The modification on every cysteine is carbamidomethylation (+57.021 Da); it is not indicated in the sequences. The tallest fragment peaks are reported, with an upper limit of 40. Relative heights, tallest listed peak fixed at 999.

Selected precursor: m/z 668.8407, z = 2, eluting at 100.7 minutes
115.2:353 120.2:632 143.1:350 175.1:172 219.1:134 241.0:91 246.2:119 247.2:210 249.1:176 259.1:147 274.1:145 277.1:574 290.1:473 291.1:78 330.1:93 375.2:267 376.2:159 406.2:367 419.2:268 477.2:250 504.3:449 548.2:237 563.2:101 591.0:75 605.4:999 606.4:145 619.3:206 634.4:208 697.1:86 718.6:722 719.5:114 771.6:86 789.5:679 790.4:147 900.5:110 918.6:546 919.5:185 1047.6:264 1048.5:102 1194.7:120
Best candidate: [Carbamyl]-VFEEALTETVR (90%)
Chemical formula: C58H93N15O21 | Monoisotopic mass: 1335.6670 Da | Error: -0.1 ppm | Matched intensity: 73% | Bond coverage: 10 of 10 | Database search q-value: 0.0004 | Measured neutral mass: 1335.667 Da | Stretches of unproven order: none
What each peak is:
y1: 175.1
y2: 274.1
y3: 375.2
y4: 504.3
y5: 605.4
y6: 718.6
y7: 789.5
y8: 918.6
y9: 1047.6
y10: 1194.7
b1: 143.1
b2: 290.1
b3: 419.2
b4: 548.2
b5: 619.3
y7-H2O: 771.6
y8-H2O: 900.5
a1: 115.2
imm. F: 120.2
y5 isotope: 606.4
y6 isotope: 719.5
y7 isotope: 790.4
y8 isotope: 919.5
y9 isotope: 1048.5

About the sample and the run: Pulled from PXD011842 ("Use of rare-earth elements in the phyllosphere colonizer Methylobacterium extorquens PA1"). The sample was sourced from Methylorubrum extorquens PA1. Sample details: strain: PA1; material: bacterial cells. Proteins were subjected to digestion with trypsin. The instrument in this experiment was Orbitrap Fusion; ions were fragmented by HCD. Low-resolution MS/MS; allow 0.5 m/z on fragment masses.